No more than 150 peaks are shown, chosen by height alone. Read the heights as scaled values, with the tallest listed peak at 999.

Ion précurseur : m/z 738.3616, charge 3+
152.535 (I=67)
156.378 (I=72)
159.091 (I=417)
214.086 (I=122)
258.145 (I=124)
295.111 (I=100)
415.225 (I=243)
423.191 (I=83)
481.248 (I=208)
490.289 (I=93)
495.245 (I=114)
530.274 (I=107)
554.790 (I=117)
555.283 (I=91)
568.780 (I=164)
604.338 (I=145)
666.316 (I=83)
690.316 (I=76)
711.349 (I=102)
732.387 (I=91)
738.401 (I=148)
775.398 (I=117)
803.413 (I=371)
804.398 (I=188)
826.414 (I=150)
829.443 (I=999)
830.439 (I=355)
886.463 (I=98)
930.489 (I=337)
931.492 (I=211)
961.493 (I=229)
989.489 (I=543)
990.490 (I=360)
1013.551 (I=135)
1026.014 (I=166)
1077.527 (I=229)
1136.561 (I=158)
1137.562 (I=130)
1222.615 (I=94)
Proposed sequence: YPDRTGLWFM[+15.9949]TPQNTLEK (confidence 99%)
Mods: oxidation on M10; Calculated mass: 2212.0623 Da; Bond coverage: 9 of 17; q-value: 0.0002; Protein: Vitellogenin (RvY_01073-1, A0A1D1UL42); Species: Ramazzottius varieornatus; Neutral mass: 2212.063 Da
Ions assigned: 829.44 y7; 989.49 b8; 159.09 imm(W); 803.41 b7; 990.49 b8 13C; 830.44 y7 13C; 930.49 y8; 415.23 y7^2+; 1077.53 y9; 961.49 a8; 931.49 y8 13C; 568.78 b9^2+; 1136.56 b9; 604.34 y5; 1137.56 b9 13C; 258.15 y2-H2O; 495.25 b8^2+; 295.11 int(FM[+15.9949]); 490.29 y4; 732.39 y6; 690.32 b6

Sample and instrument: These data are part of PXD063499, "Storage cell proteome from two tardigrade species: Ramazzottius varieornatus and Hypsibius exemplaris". The study's record names Ramazzottius varieornatus and Hypsibius exemplaris. Experimental condition: material: storage cells; treatment: starved 48 h. The proteins underwent trypsin digestion. Fragmentation by HCD; spectra measured on Orbitrap Exploris 480.